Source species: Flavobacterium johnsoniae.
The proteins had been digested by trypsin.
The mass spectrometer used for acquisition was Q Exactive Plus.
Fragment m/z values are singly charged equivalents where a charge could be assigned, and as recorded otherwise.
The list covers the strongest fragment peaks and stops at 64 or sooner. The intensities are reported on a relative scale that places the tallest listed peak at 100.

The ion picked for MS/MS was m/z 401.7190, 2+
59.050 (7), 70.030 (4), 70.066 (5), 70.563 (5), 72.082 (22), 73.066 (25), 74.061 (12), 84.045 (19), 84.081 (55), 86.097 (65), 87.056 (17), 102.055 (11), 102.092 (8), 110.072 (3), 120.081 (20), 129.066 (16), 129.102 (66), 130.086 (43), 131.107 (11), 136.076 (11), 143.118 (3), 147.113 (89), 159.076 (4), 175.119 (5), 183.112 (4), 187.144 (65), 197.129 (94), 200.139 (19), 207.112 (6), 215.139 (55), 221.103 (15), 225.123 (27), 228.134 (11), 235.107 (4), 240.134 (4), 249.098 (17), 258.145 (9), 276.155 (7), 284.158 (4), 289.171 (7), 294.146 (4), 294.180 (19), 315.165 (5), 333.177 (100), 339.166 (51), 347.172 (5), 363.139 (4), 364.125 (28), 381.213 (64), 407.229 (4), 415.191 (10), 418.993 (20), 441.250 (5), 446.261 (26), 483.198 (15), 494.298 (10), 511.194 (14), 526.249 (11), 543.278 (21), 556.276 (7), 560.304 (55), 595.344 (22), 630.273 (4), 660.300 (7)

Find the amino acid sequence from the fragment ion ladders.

Charge 2+ and m/z 401.7190 put the neutral mass of the precursor at 801.423 Da.

y ladder, starting at 19.018 for water plus a proton, read from the C-terminus:
y1 147.113: +128.095 = K
y2 276.155: +129.042 = E
y3 333.177: +57.022 = G
y4 446.261: +113.084 = L/I
y5 560.304: +114.043 = N
What is left from the last y ion to MH+: 242.13 = tentatively E + L/I, or K + N, order unknown

Partial sequence: (242.13 Da)NLGEK. Mass does not tell L from I, so L stands for either.

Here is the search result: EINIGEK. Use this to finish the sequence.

242.13: EI, 242.127 by calculation
Calculated mass 801.423 Da; observed 801.423 Da.

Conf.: 99%
Explained peaks:
ion	m/z
Imm-E-H2O	84.05
Imm-K-NH3	84.08
Imm-L/I	86.10
Imm-N	87.06
a1	102.06
y1-H2O	129.10
y1-NH3	130.09
y1	147.11
internal IN-CO	200.14
a2	215.14
b2-H2O	225.12
internal IN	228.13
y2-H2O	258.15
y2	276.16
y3-H2O	315.17
y3	333.18
b3-H2O	339.17
y4	446.26
y5-NH3	543.28
y5	560.30